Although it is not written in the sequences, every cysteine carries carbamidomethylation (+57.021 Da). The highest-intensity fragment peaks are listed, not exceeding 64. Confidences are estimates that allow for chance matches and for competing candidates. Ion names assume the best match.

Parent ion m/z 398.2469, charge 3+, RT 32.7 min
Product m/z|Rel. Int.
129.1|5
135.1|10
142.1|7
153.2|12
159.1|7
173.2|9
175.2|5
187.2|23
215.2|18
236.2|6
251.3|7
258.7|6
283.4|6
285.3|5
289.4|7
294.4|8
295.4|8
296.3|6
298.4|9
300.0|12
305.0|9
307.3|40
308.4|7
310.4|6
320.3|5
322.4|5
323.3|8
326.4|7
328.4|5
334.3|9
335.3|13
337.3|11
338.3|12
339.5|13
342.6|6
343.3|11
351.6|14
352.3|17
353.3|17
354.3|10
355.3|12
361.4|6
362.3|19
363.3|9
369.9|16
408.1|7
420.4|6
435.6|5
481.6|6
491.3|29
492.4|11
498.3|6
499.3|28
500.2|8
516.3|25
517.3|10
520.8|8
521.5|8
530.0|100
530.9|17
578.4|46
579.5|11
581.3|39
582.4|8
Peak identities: {"y(1)-H2O": 135.1, "y(1)": 153.2, "b(2)-NH3": 215.2, "y(3)": 307.3, "y(7)++": 339.5, "y(4)": 420.4, "y(5)": 491.3, "b(4)-H2O": 498.3, "b(4)-NH3": 499.3, "b(4)-NH3 M+1": 500.2, "b(4)": 516.3, "b(4) M+1": 517.3, "y(10)++": 530.0, "y(6)": 578.4, "y(6) M+1": 579.5}
Peptide: K[Label:13C(6)]PFHVSALPGK[Label:13C(6)]
Assignment confidence: 99%
Molecular formula: C44[13C]12H89N15O13 | Calculated mass: 1191.7167 Da | Matched intensity: 43% | Bonds covered: 7 of 10 | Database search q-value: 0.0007 | Protein: Carbamoyl phosphate synthase arginine-specific small chain (CPA1, P07258)

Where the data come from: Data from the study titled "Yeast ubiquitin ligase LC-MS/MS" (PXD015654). Sample from Saccharomyces cerevisiae. Recorded for this sample: material: cells; medium: synthetic complete medium (SILAC light/heavy); time: early logarithmic phase. Protein cleavage by trypsin. Instrument: LTQ Orbitrap Velos; fragmentation: CID. Low-resolution MS/MS; allow 0.5 m/z on fragment masses.